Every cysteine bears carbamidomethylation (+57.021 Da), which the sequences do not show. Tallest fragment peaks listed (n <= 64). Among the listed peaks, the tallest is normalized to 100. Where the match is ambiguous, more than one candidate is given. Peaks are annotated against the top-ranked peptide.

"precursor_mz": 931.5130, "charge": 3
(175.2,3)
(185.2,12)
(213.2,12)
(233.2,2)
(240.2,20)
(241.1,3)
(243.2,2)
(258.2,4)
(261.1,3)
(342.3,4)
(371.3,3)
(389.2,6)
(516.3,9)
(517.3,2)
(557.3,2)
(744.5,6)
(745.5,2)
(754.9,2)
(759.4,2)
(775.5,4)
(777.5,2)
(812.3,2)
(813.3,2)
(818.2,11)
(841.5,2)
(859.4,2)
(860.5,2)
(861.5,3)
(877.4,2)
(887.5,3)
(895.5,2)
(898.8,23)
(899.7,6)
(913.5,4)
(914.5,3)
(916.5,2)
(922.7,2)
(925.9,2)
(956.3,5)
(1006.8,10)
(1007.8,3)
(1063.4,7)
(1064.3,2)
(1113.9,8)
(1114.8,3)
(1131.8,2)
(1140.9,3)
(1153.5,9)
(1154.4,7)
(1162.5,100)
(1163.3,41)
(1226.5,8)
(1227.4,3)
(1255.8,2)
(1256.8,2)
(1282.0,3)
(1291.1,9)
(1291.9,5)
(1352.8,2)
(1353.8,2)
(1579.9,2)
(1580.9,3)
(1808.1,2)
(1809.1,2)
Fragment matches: y1 = 175.2; a2 = 185.2; b2 = 213.2; b3 = 342.3; y4 = 516.3; y4 13C = 517.3; y6 = 744.5; y6 13C = 745.5; y13 2+ = 754.9; y21 3+ = 775.5; y22 3+ = 818.2; y7 = 859.4; y16 2+ or y24 3+ = 898.8; y8 = 916.5; precursor-H2O 3+ = 925.9; y17 2+ = 956.3; y18 2+ = 1006.8; y19 2+ = 1063.4; y20 2+ = 1113.9; y21-H2O 2+ or y21-NH3 2+ = 1153.5; y21 2+ = 1162.5; y22 2+ = 1226.5; y11 = 1255.8; y23 2+ = 1291.1; y12 = 1352.8; y12 13C = 1353.8
Candidate peptides:
* VLEKPTLTDGTERPLLIGDLDNLNR, 0.99
Mods: none | Mass error: +3.3 ppm | Share of listed intensity explained: 61% | Protein: J domain-containing protein (Tb11.02.2460, Q385T3) | Organism: Trypanosoma brucei | Precursor neutral mass: 2791.517 Da | Order not shown by the fragments: V1-L2, D9-E12, L20-D21, N22-N24

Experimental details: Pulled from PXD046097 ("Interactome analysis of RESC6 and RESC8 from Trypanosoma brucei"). Taxonomy: Trypanosoma brucei. Recorded for this sample: strain: procyclic form 29-13; material: mitochondrial extract; extract: streptavidin pulldown of biotinylated proteins; genotype: RESC8-TurboID, RESC14 RNAi. Digestion: trypsin. Data were collected with HCD fragmentation on Orbitrap Fusion Lumos. The fragment scans are low resolution (about ±0.5 m/z).